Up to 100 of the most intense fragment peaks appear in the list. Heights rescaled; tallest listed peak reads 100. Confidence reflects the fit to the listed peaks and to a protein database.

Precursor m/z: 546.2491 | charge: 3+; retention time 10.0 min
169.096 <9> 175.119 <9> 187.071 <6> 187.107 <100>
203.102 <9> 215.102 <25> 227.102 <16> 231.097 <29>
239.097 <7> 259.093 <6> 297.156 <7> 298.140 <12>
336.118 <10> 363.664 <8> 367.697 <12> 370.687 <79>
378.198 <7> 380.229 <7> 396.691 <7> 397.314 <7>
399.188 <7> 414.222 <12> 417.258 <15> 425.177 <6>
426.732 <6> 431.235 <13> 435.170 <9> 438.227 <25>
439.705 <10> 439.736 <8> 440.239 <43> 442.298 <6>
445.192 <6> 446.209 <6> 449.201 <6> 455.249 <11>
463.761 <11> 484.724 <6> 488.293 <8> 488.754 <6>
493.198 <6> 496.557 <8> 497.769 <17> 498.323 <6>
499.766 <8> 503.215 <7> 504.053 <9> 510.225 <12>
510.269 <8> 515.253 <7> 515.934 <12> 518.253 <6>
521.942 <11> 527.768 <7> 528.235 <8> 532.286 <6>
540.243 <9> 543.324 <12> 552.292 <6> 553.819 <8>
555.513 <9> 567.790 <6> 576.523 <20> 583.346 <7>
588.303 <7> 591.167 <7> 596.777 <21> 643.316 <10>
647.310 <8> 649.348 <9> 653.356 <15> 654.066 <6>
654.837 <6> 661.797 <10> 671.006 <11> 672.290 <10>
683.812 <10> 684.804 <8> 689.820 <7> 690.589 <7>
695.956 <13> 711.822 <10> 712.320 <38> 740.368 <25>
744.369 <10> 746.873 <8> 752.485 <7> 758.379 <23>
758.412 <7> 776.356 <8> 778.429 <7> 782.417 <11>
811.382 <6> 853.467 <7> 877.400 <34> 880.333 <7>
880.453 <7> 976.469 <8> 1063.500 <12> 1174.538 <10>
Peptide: DVTEESVTEDDK[+114.0429]R
Estimated probability: 99%
Competing matches: none found
Mods: a diglycine remnant of ubiquitin on K12
Elemental formula: C64H105N19O31
Error: +1.9 ppm
From protein: Overexpressed in colon carcinoma 1 protein (OCC1, Q8TAD7)
Location: 23-35
Protein's organism: Homo sapiens
Precursor neutral mass: 1635.725 Da
What each peak is: {"a_2": 187.11, "y_6": 877.40, "b_2": 215.10, "y_9^2": 596.78, "y_2": 417.26, "y_8": 1063.50, "b_3-H2O": 298.14, "y_9-H2O": 1174.54, "y_11^2": 711.82, "precursor-H2O^3": 540.24, "y_1": 175.12, "y_7": 976.47, "y_4": 647.31, "y_5": 776.36, "y_3-NH3": 515.25, "y_3": 532.29, "b_4": 445.19}

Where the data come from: The sample is from Homo sapiens. Recorded for this sample: treatment: vehicle (DMSO). The proteins had been digested by trypsin. Mass spectrometer: Orbitrap Fusion Lumos. Fragmentation method: HCD.